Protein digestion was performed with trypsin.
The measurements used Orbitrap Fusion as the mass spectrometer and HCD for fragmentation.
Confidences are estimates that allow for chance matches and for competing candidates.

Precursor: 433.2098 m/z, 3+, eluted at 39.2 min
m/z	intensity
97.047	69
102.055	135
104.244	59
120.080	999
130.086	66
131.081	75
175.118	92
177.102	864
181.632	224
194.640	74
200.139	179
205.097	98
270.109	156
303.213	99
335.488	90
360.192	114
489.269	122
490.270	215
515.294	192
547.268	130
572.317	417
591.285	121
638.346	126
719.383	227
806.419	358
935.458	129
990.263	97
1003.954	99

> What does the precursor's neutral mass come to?
1296.608 Da = 3 × (m/z − 1.00728).

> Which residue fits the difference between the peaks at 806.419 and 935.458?
The observed gap, 129.039, agrees with the residue mass of glutamate (E), 129.043.

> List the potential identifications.
GFGTESFGPDRK (99%)

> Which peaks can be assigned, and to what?
E immonium at 102.055, F immonium at 120.080, y1-NH3 at 130.086, a2 at 177.102, b2 at 205.097, internal GPD at 270.109, y2 at 303.213, y6^2+ at 360.192, y4 at 515.294, y10^2+ at 547.268, y5 at 572.317, y6 at 719.383, y7 at 806.419, y8 at 935.458

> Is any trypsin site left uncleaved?
The chain stayed uncut after R11, which makes 1.